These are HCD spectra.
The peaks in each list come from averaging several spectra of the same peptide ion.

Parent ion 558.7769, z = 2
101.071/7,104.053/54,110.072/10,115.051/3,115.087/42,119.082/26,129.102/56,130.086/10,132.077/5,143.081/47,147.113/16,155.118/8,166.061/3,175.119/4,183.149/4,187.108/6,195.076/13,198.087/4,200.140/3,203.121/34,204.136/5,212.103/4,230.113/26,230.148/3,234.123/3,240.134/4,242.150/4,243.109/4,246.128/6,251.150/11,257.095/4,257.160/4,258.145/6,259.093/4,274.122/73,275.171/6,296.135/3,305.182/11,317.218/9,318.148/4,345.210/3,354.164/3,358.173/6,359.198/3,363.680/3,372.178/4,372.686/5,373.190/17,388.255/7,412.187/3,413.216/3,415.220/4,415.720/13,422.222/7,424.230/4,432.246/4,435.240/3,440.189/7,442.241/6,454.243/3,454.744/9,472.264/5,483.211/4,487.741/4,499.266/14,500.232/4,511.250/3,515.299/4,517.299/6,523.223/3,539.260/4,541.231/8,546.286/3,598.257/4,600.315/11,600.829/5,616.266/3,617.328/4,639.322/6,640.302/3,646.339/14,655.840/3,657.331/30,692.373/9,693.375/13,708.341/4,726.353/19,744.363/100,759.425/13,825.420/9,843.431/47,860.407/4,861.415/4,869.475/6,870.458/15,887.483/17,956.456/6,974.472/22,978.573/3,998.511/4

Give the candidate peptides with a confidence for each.
#1 (carb)-VMVSGTGHTGK [firm, 99%]

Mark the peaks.
104.053: immonium M
110.072: immonium H
115.087: a1
129.102: y1-H2O
130.086: y1-NH3
143.081: b1
147.113: y1
187.108: y2-NH3
204.136: y2
246.128: a2
274.122: b2
296.135: TGH internal
305.182: y3
318.148: MVS internal
363.680: y8-H2O(2+)
372.686: y8(2+)
373.190: b3
413.216: y9-H2O(2+)
422.222: y9(2+)
424.230: y4-H2O
442.241: y4
487.741: y10(2+)
499.266: y5
600.315: y6
639.322: y7-H2O
640.302: y7-NH3
657.331: y7
726.353: y8-H2O
744.363: y8
825.420: y9-H2O
843.431: y9
956.456: y10-H2O
974.472: y10

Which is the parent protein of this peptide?
Putative selenoprotein YdfZ (ydfZ, P64463), residues 17 to 27.

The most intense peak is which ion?
The signal at m/z 744.363 is annotated y8: the last 8 residues (SGTGHTGK), charge 1+.

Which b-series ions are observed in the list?
b1, b2 and b3.